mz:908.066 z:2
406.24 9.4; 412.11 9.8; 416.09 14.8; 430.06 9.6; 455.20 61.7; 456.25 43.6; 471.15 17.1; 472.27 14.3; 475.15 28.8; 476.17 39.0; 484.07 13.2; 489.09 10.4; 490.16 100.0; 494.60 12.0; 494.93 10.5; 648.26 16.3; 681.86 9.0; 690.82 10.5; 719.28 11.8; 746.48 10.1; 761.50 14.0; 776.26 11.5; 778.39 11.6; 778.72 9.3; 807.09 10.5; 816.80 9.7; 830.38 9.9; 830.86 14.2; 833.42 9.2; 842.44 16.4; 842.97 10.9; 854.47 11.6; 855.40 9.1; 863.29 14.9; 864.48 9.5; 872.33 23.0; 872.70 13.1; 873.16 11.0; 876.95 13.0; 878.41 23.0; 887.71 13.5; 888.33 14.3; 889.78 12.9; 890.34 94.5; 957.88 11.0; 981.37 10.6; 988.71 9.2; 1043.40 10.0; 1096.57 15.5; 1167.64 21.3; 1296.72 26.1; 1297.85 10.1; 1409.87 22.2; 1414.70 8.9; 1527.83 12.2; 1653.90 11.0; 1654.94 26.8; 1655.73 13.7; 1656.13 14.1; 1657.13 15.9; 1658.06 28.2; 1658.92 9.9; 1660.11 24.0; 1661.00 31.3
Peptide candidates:
  [TMTpro]-TIEAGLVALELILR - high, 99%
Formula: C77[13C]7H148N18[15N]2O23; Theoretical neutral mass: 1814.1202 Da; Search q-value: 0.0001; Source protein: Helicase-like (KY5_6034, A0A291QHH6); Protein's organism: Streptomyces formicae; Neutral mass: 1814.117 Da
Interpreted peaks: 406.24 (b1); 648.26 (b3); 719.28 (b4); 776.26 (b5); 1096.57 (y10); 1167.64 (y11); 1296.72 (y12); 1297.85 (y12+i); 1409.87 (y13); 1414.70 (b11); 1527.83 (b12)

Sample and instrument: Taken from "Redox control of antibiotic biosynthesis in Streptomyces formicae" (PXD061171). Organism: Streptomyces formicae. Sample conditions: material: whole-cell biomass; medium: SFM agar; time: 5 days growth. Enzyme used for proteolysis: trypsin. For these measurements the instrument was Orbitrap Eclipse and fragmentation was done by CID. The fragment scans are low resolution (about ±0.5 m/z).